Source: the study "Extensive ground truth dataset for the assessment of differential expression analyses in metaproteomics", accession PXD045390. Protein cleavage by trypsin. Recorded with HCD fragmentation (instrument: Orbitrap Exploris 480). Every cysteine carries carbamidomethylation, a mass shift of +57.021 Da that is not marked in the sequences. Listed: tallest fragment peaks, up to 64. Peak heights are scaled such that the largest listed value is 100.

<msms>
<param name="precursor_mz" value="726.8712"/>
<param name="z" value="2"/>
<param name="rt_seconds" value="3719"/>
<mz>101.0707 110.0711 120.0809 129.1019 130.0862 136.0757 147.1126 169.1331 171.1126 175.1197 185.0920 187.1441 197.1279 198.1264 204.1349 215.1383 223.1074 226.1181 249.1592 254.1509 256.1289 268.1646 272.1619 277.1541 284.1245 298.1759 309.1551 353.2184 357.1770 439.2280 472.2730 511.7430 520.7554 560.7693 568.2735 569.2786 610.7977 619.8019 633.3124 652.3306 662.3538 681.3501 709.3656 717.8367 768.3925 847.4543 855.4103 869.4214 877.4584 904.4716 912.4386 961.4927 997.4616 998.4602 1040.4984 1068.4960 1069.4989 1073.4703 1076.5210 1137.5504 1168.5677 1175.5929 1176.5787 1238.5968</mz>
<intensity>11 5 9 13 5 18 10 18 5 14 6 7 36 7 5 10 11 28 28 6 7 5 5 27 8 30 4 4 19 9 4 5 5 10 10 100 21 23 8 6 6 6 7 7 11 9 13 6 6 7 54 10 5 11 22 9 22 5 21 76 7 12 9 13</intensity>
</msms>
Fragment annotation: y1 = 175.1197, y3 = 439.2280, y4 = 568.2735, y5 = 681.3501, y6 = 768.3925, y7 = 855.4103, y8 = 912.4386, y9 = 1040.4984, y9++ = 520.7554, y10 = 1137.5504, y10++ = 569.2786, y11 = 1238.5968, y11++ = 619.8019, b2 = 215.1383, y9-H2O++ = 511.7430, y10-NH3++ = 560.7693, y11-H2O++ = 610.7977, b2-H2O = 197.1279, b3-H2O = 298.1759, a2 = 187.1441, internal PQ = 226.1181, imm(Q) = 101.0707, imm(Y) = 136.0757
Assignment: LTTPQGSSLEYTR (99%)
Elemental formula: C62H101N17O23
Error: +1.5 ppm
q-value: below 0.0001
Observed mass: 1451.728 Da
Stretches of unproven order: L1-T2, Y11-T12
Likely also present: LYVDGGPSTTGTVGK (2+, m/z 726.38): y1 = 147.1126, y2 = 204.1349, b2 = 277.1541, y9 = 847.4543, y10 = 904.4716, y11 = 961.4927, y12 = 1076.5210, y13 = 1175.5929